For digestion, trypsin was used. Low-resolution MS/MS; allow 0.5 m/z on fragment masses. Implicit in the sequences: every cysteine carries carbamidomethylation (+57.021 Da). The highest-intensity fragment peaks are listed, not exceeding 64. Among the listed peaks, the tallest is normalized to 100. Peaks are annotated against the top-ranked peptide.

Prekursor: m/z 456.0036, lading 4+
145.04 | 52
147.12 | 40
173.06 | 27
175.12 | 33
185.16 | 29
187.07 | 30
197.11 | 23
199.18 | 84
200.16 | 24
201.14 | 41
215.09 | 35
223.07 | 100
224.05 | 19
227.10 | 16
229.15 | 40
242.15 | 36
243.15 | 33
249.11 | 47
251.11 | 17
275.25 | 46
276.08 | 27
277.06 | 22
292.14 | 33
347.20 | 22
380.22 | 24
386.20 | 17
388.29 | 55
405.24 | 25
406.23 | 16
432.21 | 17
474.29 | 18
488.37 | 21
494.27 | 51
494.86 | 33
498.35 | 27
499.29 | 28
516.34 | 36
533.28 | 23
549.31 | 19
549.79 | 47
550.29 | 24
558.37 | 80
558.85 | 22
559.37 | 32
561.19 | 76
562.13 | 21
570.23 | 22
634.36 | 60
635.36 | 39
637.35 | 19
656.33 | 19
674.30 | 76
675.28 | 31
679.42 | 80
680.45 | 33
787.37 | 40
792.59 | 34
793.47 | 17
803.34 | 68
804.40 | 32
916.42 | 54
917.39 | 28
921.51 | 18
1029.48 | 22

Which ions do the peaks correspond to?
  147.12 y1
  199.18 a2
  227.10 b2
  275.25 y2
  388.29 y3
  494.27 b4-H2O
  498.35 y4-H2O
  499.29 y4-NH3
  516.34 y4
  570.23 y13+++
  679.42 y5
  680.45 y5 isotope
  787.37 b6
  792.59 y6
  793.47 y6 isotope
  921.51 y7
  1029.48 b8

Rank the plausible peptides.
LIERCDLEIYQLKK
Confidence: secure, 99%
Lower-ranked matches: none